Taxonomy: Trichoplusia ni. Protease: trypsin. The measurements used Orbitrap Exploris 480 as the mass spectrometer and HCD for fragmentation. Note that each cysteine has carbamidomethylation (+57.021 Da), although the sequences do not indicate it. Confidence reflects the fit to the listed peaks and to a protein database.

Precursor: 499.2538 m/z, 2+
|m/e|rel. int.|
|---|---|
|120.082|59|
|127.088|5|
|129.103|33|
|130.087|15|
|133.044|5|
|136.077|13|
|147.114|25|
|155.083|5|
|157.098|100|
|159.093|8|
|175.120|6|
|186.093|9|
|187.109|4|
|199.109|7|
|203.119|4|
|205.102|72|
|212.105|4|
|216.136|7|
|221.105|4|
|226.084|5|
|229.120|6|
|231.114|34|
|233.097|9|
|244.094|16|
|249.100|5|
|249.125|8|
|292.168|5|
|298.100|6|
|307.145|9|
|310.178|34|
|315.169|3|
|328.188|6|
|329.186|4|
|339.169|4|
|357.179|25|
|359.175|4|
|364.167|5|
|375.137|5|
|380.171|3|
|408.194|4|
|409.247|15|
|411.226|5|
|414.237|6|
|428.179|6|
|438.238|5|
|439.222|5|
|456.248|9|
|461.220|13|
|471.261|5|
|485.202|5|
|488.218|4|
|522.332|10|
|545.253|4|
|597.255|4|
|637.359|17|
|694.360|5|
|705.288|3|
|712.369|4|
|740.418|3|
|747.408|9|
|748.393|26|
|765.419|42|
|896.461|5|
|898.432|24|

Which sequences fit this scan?
TMQDIVYK (confidence 0.99)

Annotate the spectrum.
y1-H2O at 129.103, y1-NH3 at 130.087, imm Y at 136.077, y1 at 147.114, a2 at 205.102, b2 at 233.097, y2-H2O at 292.168, y2 at 310.178, internal DIV at 328.188, internal QDI at 357.179, internal MQD at 375.137, y3 at 409.247, internal QDIV at 456.248, internal MQDI at 488.218, y4 at 522.332, y5 at 637.359, y6-H2O at 747.408, y6-NH3 at 748.393, y6 at 765.419, y7 at 896.461